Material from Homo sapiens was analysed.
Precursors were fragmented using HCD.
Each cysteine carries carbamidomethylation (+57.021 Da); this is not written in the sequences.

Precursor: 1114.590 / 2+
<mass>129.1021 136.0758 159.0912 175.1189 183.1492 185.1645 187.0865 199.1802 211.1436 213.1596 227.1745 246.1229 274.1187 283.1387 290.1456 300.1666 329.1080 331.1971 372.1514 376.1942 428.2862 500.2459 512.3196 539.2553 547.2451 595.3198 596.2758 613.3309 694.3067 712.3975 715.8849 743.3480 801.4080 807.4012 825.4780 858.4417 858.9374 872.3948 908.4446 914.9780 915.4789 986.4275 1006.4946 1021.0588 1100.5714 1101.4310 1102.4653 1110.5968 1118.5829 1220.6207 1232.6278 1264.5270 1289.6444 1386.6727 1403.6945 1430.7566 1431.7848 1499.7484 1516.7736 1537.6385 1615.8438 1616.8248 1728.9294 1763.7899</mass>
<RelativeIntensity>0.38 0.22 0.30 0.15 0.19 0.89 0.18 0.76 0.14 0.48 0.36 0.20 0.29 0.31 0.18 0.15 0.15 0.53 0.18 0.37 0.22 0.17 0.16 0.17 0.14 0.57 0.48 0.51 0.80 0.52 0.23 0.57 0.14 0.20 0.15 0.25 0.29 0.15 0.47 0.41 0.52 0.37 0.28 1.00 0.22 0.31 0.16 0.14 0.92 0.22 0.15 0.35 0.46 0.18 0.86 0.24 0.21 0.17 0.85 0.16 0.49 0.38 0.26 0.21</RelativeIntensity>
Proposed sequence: AENGKLVINGNPITIFQERD
How sure: 99%
PTMs: none
Calculated mass: 2227.1597 Da
Bond coverage: 13 of 19
Protein's organism: Homo sapiens
Precursor neutral mass: 2227.165 Da
Order not fixed by the main ion series: A1-G4, P12-I13, Q17-E18, R19-D20
What each peak is: y(2) +RD = 290.1456; y(4) +QE = 547.2451; y(5) +F = 694.3067; y(6) +I = 807.4012; y(7) +T = 908.4446; y(9) +PI = 1118.5829; y(10) +N = 1232.6278; y(11) +G = 1289.6444; y(12) +N = 1403.6945; y(13) +I = 1516.7736; y(14) +V = 1615.8438; y(15) +L = 1728.9294; b(4) = 372.1514; b(5) +K = 500.2459; b(6) +L = 613.3309; b(7) +V = 712.3975; b(8) +I = 825.4780; b(11) +NGN = 1110.5968; y(9)-H2O = 1100.5714; y(12)-NH3 = 1386.6727; y(13)-NH3 = 1499.7484; b(6)-H2O = 595.3198; internal-NGK = 300.1666